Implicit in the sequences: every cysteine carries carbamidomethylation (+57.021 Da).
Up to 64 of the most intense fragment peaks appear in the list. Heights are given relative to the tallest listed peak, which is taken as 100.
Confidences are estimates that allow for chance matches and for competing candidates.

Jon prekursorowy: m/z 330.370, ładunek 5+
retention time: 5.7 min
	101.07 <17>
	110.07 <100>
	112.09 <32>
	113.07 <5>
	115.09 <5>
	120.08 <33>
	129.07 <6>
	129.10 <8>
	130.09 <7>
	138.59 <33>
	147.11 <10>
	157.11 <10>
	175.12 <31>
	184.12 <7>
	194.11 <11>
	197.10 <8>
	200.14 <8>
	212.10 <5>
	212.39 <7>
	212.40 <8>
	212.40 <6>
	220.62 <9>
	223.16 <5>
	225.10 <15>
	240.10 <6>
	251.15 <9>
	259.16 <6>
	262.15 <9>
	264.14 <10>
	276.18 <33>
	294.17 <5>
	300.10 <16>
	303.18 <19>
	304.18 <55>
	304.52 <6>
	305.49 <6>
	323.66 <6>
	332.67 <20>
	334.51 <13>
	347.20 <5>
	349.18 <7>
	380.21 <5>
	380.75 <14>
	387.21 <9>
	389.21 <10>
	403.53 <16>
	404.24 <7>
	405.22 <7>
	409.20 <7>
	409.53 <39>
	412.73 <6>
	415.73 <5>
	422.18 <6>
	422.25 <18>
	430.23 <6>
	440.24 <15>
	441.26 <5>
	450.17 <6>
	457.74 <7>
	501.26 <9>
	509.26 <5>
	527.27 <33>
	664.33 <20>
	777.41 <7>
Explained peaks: {"y1 +R": 175.12, "y2 +Q": 303.18, "y3 +H": 440.24, "y3++": 220.62, "y4 +S": 527.27, "y4++": 264.14, "y5 +H": 664.33, "y5++": 332.67, "y6 +L": 777.41, "y6++": 389.21, "y7++ +H": 457.74, "y7+++": 305.49, "y8++ +S": 501.26, "y8+++": 334.51, "b2 +RF": 304.18, "b3 +T": 405.22, "y1-H2O": 157.11, "y4-H2O": 509.26, "y5-H2O++": 323.66, "y6-H2O++": 380.21, "b3-H2O": 387.21, "b3-H2O++": 194.11, "a2": 276.18, "SH-CO internal": 197.10, "HL-CO internal": 223.16, "SH internal": 225.10, "HL internal": 251.15, "Q immonium": 101.07, "H immonium": 110.07, "R-NH3 immonium": 112.09, "F immonium": 120.08}
Matches:
1. RFTQNSHLHSHQR, very strong, 99%
Elemental formula: C69H106N28O20 | Calculated monoisotopic mass: 1646.8138 Da | Cleavages seen: 10 of 12 | Protein: Zinc finger protein 224 (ZNF224, Q9NZL3) | Protein positions: 492-504 | Observed mass: 1646.814 Da

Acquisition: Derived from Homo sapiens. Experimental condition: strain: U2OS; material: cells; method: Q Exactive HF; fraction: F6. Protease used: trypsin. Ion dissociation was performed by HCD.